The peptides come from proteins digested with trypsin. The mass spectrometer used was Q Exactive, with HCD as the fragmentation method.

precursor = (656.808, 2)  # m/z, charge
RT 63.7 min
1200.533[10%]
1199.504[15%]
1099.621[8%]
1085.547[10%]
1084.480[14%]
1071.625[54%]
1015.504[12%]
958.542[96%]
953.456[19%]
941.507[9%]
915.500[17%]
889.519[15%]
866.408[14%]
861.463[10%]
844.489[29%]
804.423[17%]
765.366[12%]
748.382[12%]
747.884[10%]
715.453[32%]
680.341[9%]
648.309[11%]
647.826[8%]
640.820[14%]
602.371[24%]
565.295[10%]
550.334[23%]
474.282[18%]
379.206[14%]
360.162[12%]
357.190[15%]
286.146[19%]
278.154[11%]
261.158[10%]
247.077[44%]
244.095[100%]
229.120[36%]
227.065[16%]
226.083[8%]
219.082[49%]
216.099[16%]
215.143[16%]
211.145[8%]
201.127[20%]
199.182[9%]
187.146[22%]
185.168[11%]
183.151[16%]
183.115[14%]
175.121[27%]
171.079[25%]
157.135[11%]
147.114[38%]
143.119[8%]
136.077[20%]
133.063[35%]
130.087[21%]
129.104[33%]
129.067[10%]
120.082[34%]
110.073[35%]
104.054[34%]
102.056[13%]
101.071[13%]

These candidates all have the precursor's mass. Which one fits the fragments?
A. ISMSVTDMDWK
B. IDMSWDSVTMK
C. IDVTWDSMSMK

Choice B, IDMSWDSVTMK. Count the b and y ions that match: 3 for A, 11 for B and 5 for C.

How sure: 0.99
Fragment annotation: immonium M at 104.054 | y(1)-H2O+ at 129.104 | y(1)-NH3+ at 130.087 | y(1)+ at 147.114 | a(2)+ at 201.127 | b(2)+ at 229.120 | y(2)+ at 278.154 | b(3)+ at 360.162 | y(3)+ at 379.206 | y(5)+ at 565.295 | y(6)+ at 680.341 | y(7)+ at 866.408 | y(8)+ at 953.456 | y(9)+ at 1084.480 | y(10)+ at 1199.504